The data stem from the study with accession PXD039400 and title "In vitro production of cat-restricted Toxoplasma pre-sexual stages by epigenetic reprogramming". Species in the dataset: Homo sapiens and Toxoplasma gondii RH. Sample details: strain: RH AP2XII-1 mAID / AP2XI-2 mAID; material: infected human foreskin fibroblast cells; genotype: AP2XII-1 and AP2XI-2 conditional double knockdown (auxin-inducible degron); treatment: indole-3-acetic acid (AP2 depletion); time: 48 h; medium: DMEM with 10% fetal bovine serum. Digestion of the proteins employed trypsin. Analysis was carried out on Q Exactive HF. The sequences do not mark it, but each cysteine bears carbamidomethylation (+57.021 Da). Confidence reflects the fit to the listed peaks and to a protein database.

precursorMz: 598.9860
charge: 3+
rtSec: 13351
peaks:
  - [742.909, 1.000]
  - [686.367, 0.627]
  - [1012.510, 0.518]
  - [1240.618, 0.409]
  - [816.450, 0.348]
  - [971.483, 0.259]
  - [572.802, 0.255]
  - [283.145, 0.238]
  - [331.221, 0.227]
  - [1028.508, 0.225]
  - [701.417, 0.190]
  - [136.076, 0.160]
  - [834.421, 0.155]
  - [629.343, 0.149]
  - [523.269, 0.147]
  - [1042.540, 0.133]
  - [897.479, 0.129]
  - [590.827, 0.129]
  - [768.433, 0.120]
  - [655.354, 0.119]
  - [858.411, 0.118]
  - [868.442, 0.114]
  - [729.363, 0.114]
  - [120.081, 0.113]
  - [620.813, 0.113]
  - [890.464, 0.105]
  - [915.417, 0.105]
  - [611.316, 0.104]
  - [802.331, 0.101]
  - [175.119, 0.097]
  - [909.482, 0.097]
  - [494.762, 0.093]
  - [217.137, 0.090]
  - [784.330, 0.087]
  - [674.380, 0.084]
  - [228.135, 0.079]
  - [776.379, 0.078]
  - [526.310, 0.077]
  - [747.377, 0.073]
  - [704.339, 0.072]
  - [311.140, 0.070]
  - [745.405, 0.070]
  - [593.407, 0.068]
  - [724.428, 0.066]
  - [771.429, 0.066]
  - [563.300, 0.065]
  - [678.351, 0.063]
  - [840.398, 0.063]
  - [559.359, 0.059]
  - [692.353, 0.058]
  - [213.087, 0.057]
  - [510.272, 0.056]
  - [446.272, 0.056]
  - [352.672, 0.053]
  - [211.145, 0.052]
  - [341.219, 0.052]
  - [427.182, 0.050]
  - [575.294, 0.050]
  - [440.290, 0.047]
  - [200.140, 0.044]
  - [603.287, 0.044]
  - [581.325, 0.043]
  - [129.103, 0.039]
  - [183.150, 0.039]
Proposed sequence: YFLNLVLIDEEDRR
Estimated probability: 99%
Modified residues: none | Precursor error: +2.8 ppm | Explained intensity: 48% | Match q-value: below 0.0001 | Precursor neutral mass: 1793.936 Da
Peak labels: 175.119 is y1, 331.221 is y2, 575.294 is y4, 704.339 is y5, 352.672 is y5++, 523.269 is y8++, 572.802 is y9++, 629.343 is y10++, 686.367 is y11++, 742.909 is y12++, 816.450 is y13++, 311.140 is b2, 802.331 is y6-NH3, 915.417 is y7-NH3, 1028.508 is y8-NH3, 283.145 is a2, 200.140 is int. LN-CO, 228.135 is int. LN, 341.219 is int. LNL, 440.290 is int. LNLV, 120.081 is Imm-F, 136.076 is Imm-Y